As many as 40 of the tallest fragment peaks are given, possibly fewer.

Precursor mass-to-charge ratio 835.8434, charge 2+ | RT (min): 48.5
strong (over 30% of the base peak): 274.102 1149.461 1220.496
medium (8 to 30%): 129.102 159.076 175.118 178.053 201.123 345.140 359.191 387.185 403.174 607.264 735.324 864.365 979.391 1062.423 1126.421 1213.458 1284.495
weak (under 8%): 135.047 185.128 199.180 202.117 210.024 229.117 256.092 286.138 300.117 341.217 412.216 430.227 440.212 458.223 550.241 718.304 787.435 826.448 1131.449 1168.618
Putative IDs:
#1 TGDIASM(+15.99)DEQGFC(+125.05)R [near certain]
Formula: C67H103N19O27S2
Theoretical neutral mass: 1669.6712 Da
Precursor mass error: +0.6 ppm
Bonds covered: 12 of 13
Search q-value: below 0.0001
Precursor neutral mass: 1669.672 Da
Order not fixed by the main ion series: T1-G2
Fragment assignments:
ion	m/z
b3	274.102
y9-CH4SO	1149.461
y10-CH4SO	1220.496
y9	1213.458
y10	1284.495
y7	979.391
a4	359.191
y4	607.264
y6	864.365
y5	735.324
internal-DI-CO	201.123
y2	403.174
y1	175.118
b2	159.076
y8	1126.421
y8-CH4SO	1062.423
b4	387.185
b5	458.223
b5-H2O	440.212
internal-DI	229.117
internal-IA	185.128
a5	430.227
b3-H2O	256.092
internal-GDI	286.138
y3	550.241

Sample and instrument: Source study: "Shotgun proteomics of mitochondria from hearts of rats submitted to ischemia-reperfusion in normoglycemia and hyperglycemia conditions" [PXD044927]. Source species: Rattus norvegicus. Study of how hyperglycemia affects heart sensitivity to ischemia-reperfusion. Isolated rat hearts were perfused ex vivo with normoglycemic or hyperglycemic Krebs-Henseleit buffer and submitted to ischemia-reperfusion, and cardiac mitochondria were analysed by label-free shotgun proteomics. Experimental condition: material: cardiac mitochondria; treatment: ex vivo ischemia-reperfusion; medium: hyperglycemic Krebs-Henseleit buffer. Proteins were subjected to digestion with trypsin. Acquisition instrument: Q Exactive HF.